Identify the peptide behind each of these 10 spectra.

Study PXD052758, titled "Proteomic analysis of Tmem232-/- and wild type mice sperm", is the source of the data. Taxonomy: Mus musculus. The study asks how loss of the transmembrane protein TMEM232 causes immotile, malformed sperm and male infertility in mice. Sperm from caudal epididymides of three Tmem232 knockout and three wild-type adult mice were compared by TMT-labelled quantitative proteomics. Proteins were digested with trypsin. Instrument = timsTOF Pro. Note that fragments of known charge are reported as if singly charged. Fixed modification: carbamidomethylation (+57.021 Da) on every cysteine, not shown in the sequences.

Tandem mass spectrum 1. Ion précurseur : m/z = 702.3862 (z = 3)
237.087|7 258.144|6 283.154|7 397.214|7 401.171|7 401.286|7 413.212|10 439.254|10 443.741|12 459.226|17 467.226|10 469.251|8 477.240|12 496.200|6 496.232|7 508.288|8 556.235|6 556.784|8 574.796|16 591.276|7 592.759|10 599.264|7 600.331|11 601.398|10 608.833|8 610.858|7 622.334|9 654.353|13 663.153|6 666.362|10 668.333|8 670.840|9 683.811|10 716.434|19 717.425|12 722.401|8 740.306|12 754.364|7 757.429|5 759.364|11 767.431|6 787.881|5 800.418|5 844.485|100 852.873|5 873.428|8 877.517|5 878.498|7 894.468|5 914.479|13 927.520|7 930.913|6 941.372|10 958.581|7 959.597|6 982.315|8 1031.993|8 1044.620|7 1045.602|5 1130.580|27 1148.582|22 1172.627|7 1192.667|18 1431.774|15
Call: EKLDSVIEFSIQDSLLIR
Probability correct: 90%
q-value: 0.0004
Fragment annotation: 258.144 b2+, 401.286 y3+, 574.796 b10++, 601.398 y5+, 622.334 b11-H2O++, 654.353 b6-H2O+, 716.434 y6+, 767.431 b7-H2O+, 787.881 b14-NH3++, 844.485 y7+, 914.479 b8+, 1130.580 b10-H2O+, 1148.582 b10+

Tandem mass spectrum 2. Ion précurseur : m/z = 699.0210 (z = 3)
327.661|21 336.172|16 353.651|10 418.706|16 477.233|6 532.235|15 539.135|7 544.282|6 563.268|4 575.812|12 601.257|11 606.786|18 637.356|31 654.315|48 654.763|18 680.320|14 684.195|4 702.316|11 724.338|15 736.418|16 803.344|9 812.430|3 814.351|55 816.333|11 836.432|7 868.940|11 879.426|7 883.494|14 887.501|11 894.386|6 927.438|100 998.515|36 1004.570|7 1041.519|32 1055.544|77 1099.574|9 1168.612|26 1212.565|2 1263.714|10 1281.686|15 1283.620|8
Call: KADNPQCLLGDFVTEFLK
Probability correct: 90%
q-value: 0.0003
Fragment annotation: 327.661 b6++, 477.233 int. FVTE, 575.812 y10-H2O++, 606.786 b11++, 637.356 y5+, 654.315 b6+, 680.320 b12++, 736.418 y6+, 814.351 b7+, 883.494 y7+, 927.438 b8+, 998.515 y8+, 1055.544 y9+, 1168.612 y10+, 1212.565 b11+, 1263.714 y11-H2O+, 1281.686 y11+

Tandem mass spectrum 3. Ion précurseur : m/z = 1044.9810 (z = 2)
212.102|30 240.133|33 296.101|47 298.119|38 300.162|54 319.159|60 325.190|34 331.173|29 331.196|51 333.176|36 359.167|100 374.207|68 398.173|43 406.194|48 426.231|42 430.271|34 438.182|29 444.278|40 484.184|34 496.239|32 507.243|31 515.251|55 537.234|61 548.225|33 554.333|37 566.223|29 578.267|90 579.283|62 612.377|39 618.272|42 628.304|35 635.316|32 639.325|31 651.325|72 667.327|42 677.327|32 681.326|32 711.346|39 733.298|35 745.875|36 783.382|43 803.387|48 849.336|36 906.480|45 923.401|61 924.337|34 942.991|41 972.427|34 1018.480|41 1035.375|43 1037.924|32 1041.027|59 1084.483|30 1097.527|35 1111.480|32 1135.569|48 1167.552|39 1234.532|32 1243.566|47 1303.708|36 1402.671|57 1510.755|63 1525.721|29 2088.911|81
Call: CYLELDQAWQAQSYGEK
Probability correct: 90%
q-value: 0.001
Fragment annotation: 296.101 a2+, 333.176 y3+, 496.239 y4+, 548.225 b4-H2O+, 566.223 b4+, 1167.552 y10+

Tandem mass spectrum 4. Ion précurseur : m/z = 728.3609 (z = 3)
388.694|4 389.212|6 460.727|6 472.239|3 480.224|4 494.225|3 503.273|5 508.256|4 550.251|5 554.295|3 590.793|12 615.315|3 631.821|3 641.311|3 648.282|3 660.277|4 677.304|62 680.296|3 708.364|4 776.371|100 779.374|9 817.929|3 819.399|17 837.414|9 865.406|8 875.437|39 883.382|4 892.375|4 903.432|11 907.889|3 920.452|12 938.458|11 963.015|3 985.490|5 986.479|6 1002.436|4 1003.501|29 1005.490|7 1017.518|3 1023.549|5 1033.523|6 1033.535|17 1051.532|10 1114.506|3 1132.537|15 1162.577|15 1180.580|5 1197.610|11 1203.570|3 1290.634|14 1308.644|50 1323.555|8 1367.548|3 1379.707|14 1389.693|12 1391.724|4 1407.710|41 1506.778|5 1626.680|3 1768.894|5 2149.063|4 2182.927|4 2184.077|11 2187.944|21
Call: EPDRPLETLEQVVQCDVR
Probability correct: 99%
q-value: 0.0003
Fragment annotation: 388.694 y6++, 389.212 y3+, 460.727 b8-H2O++, 472.239 int. TLEQ, 480.224 b4-H2O+, 590.793 b10++, 660.277 y5-NH3+, 677.304 y5+, 708.364 b6+, 776.371 y6+, 817.929 b14++, 819.399 b7-H2O+, 837.414 b7+, 875.437 y7+, 920.452 b8-H2O+, 938.458 b8+, 985.490 y8-H2O+, 986.479 y8-NH3+, 1003.501 y8+, 1023.549 a9+, 1033.535 b9-H2O+, 1051.532 b9+, 1132.537 y9+, 1162.577 b10-H2O+, 1180.580 b10+, 1290.634 b11-H2O+, 1308.644 b11+, 1379.707 a12+, 1389.693 b12-H2O+, 1407.710 b12+, 1506.778 b13+

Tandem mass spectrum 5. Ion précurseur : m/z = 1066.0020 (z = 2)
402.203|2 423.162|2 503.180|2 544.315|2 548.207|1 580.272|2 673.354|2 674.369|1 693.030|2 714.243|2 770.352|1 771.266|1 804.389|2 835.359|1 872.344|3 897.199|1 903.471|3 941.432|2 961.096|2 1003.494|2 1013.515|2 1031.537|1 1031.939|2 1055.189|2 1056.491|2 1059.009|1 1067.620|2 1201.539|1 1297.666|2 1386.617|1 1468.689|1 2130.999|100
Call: SLAEMESSHQQVMEQLQR
Probability correct: 90%
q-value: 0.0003
Fragment annotation: 544.315 y4+, 673.354 y5+, 804.389 y6+, 835.359 b8+, 903.471 y7+, 1013.515 y8-H2O+, 1031.537 y8+

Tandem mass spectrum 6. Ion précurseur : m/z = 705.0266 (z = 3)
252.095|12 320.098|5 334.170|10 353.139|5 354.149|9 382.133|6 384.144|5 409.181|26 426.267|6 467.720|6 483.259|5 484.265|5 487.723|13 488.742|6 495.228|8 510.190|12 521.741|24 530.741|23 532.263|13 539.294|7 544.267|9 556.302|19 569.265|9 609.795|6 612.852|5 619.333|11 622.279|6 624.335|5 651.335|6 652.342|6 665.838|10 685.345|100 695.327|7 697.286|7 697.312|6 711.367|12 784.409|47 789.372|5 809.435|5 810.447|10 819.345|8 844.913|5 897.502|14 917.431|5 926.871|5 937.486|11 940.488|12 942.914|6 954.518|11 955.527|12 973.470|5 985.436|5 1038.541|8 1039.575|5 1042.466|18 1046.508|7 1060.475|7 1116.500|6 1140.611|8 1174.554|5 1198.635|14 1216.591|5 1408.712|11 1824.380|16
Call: GHLDHEQVGSVGLVEMLHR
Probability correct: 99%
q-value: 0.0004
Fragment annotation: 334.170 y5-H2O++, 382.133 int. DHE, 409.181 b7++, 510.190 int. DHEQ, 521.741 b10-H2O++, 530.741 b10++, 556.302 y4+, 685.345 y5+, 784.409 y6+, 844.913 b16++, 897.502 y7+, 937.486 y8-NH3+, 954.518 y8+, 955.527 y8+ 13C, 1042.466 b10-H2O+, 1060.475 b10+, 1140.611 y10+, 1216.591 b12+

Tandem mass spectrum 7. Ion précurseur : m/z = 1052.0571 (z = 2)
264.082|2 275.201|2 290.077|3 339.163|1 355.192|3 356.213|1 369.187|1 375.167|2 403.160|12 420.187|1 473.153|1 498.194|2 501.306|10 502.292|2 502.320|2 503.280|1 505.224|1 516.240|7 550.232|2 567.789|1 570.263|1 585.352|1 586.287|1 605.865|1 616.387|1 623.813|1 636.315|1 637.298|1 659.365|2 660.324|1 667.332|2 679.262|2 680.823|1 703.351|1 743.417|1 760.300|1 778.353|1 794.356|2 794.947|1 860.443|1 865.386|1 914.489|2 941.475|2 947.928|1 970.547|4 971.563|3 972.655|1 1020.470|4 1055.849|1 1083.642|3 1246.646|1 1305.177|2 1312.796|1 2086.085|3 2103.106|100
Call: CEILFEDLLLNEIPEKK
Probability correct: 99%
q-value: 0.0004
Fragment annotation: 275.201 y2+, 290.077 b2+, 355.192 int. PEK, 356.213 int. EIL, 375.167 a3+, 403.160 b3+, 501.306 y4+, 503.280 int. EILF, 505.224 int. LFED, 516.240 b4+, 743.417 y6+, 970.547 y8+, 1020.470 b8+, 1083.642 y9+, 1246.646 b10+

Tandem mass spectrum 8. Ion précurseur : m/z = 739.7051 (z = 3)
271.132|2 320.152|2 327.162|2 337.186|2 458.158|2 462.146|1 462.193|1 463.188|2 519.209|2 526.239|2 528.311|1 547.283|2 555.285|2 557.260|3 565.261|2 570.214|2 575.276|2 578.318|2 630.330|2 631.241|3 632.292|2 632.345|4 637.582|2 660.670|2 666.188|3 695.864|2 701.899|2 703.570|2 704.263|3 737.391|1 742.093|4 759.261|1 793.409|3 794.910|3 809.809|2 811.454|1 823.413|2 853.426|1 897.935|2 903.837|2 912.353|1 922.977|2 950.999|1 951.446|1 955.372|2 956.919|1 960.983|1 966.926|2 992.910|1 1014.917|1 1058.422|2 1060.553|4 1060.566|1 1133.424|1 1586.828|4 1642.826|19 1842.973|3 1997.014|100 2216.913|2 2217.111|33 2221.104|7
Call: GYPGSIGPTGAAGAPGPHGSVGPAGK
Probability correct: 90%
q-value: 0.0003
Fragment annotation: 462.193 b5+, 528.311 y6+, 547.283 a6+, 575.276 b6+, 630.330 y15++, 632.292 b7+, 793.409 y19++, 1060.553 y12+, 1642.826 y20+, 1842.973 y22+, 1997.014 y24+, 2217.111 parent+

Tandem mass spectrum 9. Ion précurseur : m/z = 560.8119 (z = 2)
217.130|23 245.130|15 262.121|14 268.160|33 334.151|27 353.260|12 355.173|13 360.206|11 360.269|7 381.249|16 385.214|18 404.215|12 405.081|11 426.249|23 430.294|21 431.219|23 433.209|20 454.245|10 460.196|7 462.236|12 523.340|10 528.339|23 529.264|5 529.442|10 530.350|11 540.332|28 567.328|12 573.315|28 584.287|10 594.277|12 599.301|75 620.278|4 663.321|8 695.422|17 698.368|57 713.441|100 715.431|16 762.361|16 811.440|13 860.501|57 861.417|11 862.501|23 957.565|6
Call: YPFWPAVIK
Probability correct: 99%
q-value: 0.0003
Fragment annotation: 381.249 int. PAVI, 430.294 y4+, 454.245 int. WPAV, 594.277 b4+, 599.301 int. PFWPA, 698.368 int. PFWPAV, 713.441 y6+, 762.361 b6+, 860.501 y7+, 861.417 b7+, 957.565 y8+

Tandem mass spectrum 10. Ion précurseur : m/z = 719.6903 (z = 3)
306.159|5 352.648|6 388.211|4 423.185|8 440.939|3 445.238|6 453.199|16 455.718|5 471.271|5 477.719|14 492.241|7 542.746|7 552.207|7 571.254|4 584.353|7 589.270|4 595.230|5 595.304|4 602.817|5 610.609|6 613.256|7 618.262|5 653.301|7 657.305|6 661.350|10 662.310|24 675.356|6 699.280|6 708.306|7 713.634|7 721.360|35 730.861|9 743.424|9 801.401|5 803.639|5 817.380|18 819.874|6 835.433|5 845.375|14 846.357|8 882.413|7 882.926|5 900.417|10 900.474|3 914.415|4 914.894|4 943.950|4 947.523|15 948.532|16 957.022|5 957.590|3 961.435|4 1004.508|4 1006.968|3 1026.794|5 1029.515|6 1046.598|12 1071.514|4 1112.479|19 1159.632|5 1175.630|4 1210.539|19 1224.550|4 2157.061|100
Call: CYRDHLHEVLLCSDLVK
Probability correct: 90%
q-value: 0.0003
Fragment annotation: 388.211 int. HLH, 423.185 b6++, 595.230 b4+, 653.301 b10-H2O++, 662.310 b10++, 721.360 y6+, 817.380 a6+, 845.375 b6+, 947.523 y8+, 948.532 y8+ 13C, 1046.598 y9+, 1175.630 y10+, 1210.539 b9+, 2157.061 parent+